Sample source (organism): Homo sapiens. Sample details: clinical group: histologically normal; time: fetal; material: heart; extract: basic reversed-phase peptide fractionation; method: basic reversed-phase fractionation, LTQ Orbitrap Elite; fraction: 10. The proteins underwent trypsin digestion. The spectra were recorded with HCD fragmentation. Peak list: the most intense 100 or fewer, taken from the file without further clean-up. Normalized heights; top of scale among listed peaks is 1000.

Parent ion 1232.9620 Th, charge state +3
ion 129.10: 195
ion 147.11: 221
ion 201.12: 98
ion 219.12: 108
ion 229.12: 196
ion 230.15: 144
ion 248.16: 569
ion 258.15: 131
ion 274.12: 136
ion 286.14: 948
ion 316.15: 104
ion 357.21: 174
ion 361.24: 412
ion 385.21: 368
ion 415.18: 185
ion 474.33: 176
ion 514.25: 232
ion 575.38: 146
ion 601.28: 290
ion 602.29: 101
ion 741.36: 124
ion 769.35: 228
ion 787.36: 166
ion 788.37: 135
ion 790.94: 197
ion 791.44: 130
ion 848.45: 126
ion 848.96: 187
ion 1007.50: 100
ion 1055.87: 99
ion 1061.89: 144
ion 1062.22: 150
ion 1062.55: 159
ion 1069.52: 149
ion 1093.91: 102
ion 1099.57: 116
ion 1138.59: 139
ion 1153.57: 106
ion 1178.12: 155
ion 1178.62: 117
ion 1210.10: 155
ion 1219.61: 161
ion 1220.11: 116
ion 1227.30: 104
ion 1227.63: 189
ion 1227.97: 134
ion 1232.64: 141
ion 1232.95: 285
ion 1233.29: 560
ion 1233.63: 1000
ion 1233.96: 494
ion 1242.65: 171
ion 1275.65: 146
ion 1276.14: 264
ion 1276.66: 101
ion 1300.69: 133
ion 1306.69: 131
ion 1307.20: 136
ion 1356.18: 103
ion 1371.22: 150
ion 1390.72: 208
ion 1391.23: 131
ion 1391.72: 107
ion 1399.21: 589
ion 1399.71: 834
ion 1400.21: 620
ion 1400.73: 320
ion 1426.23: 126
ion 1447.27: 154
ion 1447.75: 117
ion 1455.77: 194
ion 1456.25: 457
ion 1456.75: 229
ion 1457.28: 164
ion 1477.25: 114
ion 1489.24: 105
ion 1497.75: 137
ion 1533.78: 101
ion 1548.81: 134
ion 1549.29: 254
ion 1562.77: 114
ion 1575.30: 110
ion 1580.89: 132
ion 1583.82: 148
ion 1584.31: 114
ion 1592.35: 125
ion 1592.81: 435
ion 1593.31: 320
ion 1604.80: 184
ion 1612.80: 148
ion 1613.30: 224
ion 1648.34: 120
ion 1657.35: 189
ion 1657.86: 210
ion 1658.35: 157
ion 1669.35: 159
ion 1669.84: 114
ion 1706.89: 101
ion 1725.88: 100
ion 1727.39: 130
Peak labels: y1 +K 147.11; y2 +T 248.16; y3 +L 361.24; y4 +L 474.33; y5 +T 575.38; y14²⁺ 790.94; y15²⁺ +D 848.45; y25²⁺ 1399.21; y26²⁺ +I 1455.77; y27²⁺ +W 1548.81; b3 +ADV 286.14; b4 +V 385.21; b5 +E 514.25; b6 +S 601.28; b7 +W 787.36; y1-H2O 129.10; y2-H2O 230.15; y25-NH3²⁺ 1390.72; y26-NH3²⁺ 1447.27; y28-NH3²⁺ 1583.82; y29-NH3²⁺ 1648.34; b7-H2O 769.35; a3 258.15; a4 357.21; precursor³⁺ 1232.95; int(SL) 201.12; int(VE) 229.12; int(SW) 274.12; int(VES) 316.15; b6 iso1 602.29; b7 iso1 788.37; y14²⁺ iso1 791.44; y15²⁺ iso1 848.96; precursor³⁺ iso1 1233.29; precursor³⁺ iso2 1233.63; precursor³⁺ iso3 1233.96; y25-NH3²⁺ iso1 1391.23; y25²⁺ iso1 1399.71; y25²⁺ iso2 1400.21; y25²⁺ iso3 1400.73; y28-NH3²⁺ iso1 1584.31
Sequence: ADVVESWIGEKENSLKTDDYGRDLSSVQTLLTK, 99%
Mods: none; Backbone bonds with an ion: 13 of 32